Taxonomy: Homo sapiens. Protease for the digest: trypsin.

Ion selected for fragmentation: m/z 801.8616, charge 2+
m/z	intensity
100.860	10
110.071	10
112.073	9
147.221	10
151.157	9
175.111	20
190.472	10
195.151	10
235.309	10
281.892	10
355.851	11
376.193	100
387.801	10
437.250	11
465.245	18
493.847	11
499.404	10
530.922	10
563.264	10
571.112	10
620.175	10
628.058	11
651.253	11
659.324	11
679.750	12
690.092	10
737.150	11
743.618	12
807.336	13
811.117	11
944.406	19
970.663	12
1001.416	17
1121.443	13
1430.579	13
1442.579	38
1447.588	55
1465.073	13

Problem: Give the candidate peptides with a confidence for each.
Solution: [+304.2071]-C[+57.0215]HGHGVC[+57.0215]DSNR - firm

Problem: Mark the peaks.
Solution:
ion	m/z
y3	376.193
y5	651.253
y7	807.336
y8	944.406
y9	1001.416
b1	465.245
b3	659.324
y10-NH3	1121.443
a1	437.250
Imm-H	110.071

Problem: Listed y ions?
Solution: y3, y5, y7, y8 and y9.

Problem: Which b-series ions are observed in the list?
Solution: b1 and b3.